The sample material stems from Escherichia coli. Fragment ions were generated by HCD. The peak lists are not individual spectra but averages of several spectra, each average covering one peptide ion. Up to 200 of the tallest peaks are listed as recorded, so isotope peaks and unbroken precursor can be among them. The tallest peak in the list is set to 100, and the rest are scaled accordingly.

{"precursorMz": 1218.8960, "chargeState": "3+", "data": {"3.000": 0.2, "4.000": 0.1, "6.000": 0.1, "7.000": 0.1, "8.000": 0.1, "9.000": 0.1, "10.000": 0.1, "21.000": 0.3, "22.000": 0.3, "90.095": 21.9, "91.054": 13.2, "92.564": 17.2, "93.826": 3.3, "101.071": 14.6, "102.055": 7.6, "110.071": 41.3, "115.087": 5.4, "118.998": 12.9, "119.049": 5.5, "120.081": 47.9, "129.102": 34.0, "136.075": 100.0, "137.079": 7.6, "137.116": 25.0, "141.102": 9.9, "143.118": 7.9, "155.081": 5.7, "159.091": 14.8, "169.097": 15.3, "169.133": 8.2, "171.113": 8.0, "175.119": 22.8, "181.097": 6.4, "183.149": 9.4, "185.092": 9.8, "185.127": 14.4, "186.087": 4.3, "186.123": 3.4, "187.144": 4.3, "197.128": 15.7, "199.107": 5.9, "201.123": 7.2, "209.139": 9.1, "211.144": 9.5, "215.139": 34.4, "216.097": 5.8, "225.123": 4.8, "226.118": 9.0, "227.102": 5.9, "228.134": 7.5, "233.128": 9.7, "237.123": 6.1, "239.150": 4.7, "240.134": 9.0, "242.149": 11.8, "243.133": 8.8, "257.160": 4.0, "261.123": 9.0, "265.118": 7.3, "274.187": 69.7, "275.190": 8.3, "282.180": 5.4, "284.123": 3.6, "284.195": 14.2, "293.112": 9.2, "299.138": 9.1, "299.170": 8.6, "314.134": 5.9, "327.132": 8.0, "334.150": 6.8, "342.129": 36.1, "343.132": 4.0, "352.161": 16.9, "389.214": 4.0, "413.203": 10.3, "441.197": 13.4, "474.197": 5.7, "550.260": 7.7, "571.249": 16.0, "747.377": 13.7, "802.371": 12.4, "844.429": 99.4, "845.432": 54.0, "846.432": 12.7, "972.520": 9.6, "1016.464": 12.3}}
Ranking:
  E[Glu->pyro-Glu]IPDEVHVDPYLCTYYYEIN[Deamidated]N[Deamidated]QKPPFNDVR 0.90
PTMs: cyclisation to pyroglutamate on E1, deamidation on N20 and deamidation on N21 | Formula: C167H236N38O53S | Theoretical neutral mass: 3653.6661 Da | Share of listed intensity explained: 66% | Stretches of unproven order: E1-I2, P3-H7, V8-D9, P10-Q22, P25-N27
Peaks accounted for:
| m/z | ion |
|---|---|
| 101.071 | imm(Q) |
| 102.055 | imm(E) |
| 110.071 | imm(H) |
| 120.081 | imm(F) |
| 136.075 | imm(Y) |
| 137.079 | imm(Y) 13C |
| 175.119 | y1+ |
| 183.149 | int. IP-CO |
| 197.128 | a2+ |
| 211.144 | int. IP |
| 215.139 | int. EI-CO |
| 225.123 | b2+ |
| 233.128 | int. PY-CO |
| 237.123 | int. TY-CO |
| 243.133 | int. EI |
| 257.160 | y2-NH3+ |
| 261.123 | int. PY |
| 265.118 | int. TY |
| 274.187 | y2+ |
| 275.190 | y2+ 13C |
| 293.112 | int. YE |
| 299.138 | int. YY-CO |
| 327.132 | int. YY |
| 342.129 | int. PDE |
| 343.132 | int. PDE 13C |
| 352.161 | int. HVD |
| 389.214 | y3+ |
| 441.197 | int. PDEV |
| 474.197 | int. PFND |
| 571.249 | int. PPFND |
| 747.377 | y6+ |
| 802.371 | b7+ |
| 844.429 | y7+ |
| 845.432 | y7+ 13C |
| 846.432 | y7+ 13C2 |
| 972.520 | y8+ |
| 1016.464 | b9+ |